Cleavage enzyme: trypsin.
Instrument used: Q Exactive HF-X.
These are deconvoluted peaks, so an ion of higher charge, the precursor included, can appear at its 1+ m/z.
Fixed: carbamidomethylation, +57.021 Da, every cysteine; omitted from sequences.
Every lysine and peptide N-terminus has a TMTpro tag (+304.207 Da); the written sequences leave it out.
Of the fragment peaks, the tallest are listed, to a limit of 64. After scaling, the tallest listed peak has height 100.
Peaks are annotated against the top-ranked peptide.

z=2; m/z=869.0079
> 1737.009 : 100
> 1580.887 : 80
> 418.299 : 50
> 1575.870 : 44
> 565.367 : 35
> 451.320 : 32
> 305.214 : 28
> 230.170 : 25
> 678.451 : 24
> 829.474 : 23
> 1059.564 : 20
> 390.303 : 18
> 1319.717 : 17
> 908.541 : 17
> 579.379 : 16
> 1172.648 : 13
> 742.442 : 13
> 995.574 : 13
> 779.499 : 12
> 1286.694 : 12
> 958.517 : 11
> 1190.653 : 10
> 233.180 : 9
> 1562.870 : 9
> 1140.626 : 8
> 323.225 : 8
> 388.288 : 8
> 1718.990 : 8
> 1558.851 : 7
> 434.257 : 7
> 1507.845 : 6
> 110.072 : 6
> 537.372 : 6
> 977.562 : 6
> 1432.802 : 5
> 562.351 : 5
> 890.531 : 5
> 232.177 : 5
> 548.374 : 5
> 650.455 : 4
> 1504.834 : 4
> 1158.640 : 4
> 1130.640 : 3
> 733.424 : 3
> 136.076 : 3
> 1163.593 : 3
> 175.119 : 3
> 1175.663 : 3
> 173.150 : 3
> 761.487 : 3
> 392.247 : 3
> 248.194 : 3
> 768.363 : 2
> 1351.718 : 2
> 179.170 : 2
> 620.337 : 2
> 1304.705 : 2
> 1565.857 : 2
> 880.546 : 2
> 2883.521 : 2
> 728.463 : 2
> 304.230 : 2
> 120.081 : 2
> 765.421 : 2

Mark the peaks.
120.08 [F immonium] | 136.08 [Y immonium] | 305.21 [whole tag] | 390.30 [a(1)] | 418.30 [b(1)] | 451.32 [y(1)] | 537.37 [a(2)] | 562.35 [y(2)-NH3] | 565.37 [b(2)] | 579.38 [y(2)] | 650.46 [a(3)] | 678.45 [b(3)] | 742.44 [y(3)] | 761.49 [b(4)-H2O] | 779.50 [b(4)] | 829.47 [y(4)] | 880.55 [a(5)] | 890.53 [b(5)-H2O] | 908.54 [b(5)] | 958.52 [y(5)] | 977.56 [b(6)-H2O] | 995.57 [b(6)] | 1059.56 [y(6)] | 1130.64 [a(7)] | 1140.63 [b(7)-H2O] | 1158.64 [b(7)] | 1172.65 [y(7)] | 1286.69 [b(8)] | 1319.72 [y(8)] | 1737.01 [parent]

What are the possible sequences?
LFLTESYQK, 0.99

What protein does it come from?
Coiled-coil domain-containing protein 69 (CCDC69, A0A9F2WE44), residues 133 to 141.